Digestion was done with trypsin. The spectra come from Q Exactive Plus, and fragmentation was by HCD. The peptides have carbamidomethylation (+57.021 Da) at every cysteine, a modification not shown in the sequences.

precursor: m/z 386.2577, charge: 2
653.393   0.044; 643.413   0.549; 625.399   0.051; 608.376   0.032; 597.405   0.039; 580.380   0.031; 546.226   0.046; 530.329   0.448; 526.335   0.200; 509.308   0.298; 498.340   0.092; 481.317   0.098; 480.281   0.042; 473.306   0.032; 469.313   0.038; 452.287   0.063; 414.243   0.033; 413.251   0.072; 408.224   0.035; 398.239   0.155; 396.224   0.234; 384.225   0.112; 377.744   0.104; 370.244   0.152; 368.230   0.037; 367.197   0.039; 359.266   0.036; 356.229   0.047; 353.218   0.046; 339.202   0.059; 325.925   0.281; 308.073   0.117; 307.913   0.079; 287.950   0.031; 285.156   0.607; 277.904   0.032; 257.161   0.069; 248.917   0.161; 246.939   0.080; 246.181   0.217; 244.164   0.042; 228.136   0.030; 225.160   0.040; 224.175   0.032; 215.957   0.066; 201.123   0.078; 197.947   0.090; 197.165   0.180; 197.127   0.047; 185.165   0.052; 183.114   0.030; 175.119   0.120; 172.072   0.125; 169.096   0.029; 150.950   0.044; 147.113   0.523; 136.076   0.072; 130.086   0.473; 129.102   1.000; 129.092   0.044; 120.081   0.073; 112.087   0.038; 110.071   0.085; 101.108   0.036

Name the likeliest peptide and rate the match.
- KLGNLVK [99%]

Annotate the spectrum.
129.10: y1-H2O, 285.16: internal LGN, 643.41: y6, 147.11: y1, 130.09: y1-NH3, 530.33: y5, 509.31: b5-NH3, 396.22: b4-NH3, 246.18: y2, 526.34: b5, 398.24: internal LGNL, 172.07: internal GN, 384.23: internal GNLV, 377.74: p-NH3²⁺, 498.34: a5, 413.25: b4, 625.40: b6, 225.16: b2-NH3, 597.41: a6, 359.27: y3, 101.11: a1, 224.18: b2-H2O, 473.31: y4, 608.38: b6-NH3, 228.14: internal NL

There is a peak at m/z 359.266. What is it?
m/z: 359.266 | Ion: y3 | Description: the last 3 residues (LVK), charge 1+